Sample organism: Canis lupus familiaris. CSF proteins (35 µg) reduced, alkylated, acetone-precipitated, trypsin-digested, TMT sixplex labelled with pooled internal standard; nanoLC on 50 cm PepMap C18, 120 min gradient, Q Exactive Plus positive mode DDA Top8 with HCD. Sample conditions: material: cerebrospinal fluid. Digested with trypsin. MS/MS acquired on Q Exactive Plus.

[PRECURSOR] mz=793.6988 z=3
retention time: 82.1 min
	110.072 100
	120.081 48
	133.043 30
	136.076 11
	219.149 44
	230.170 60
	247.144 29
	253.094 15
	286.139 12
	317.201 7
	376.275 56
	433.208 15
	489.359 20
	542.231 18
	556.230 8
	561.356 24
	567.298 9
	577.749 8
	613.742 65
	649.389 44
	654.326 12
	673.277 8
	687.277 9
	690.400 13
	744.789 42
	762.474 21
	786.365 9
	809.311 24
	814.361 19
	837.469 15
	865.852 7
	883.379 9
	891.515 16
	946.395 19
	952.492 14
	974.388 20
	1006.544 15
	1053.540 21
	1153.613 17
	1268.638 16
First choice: (tmt)-SYSSC(cam)C(cam)HDFDELC(cam)LK(tmt)
Estimated probability: 0.99
Elemental formula: C95[13C]8H157N23[15N]2O33S3
Theoretical neutral mass: 2378.0747 Da
Backbone bonds with an ion: 13 of 14
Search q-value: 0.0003
Taxon: Canis lupus
Precursor neutral mass: 2378.075 Da
Matched peaks: 110.072 -> immonium H, 120.081 -> immonium F, 133.043 -> immonium C(cam), 136.076 -> immonium Y, 230.170 -> cleaved tag, 253.094 -> HD internal, 317.201 -> b1, 376.275 -> y1, 489.359 -> y2, 556.230 -> b7^2, 567.298 -> b3, 613.742 -> b8^2, 649.389 -> y3, 654.326 -> b4, 687.277 -> b9^2, 744.789 -> b10^2, 762.474 -> y4, 786.365 -> a5, 809.311 -> b11^2, 814.361 -> b5, 865.852 -> b12^2, 891.515 -> y5, 946.395 -> a6, 974.388 -> b6, 1006.544 -> y6, 1153.613 -> y7, 1268.638 -> y8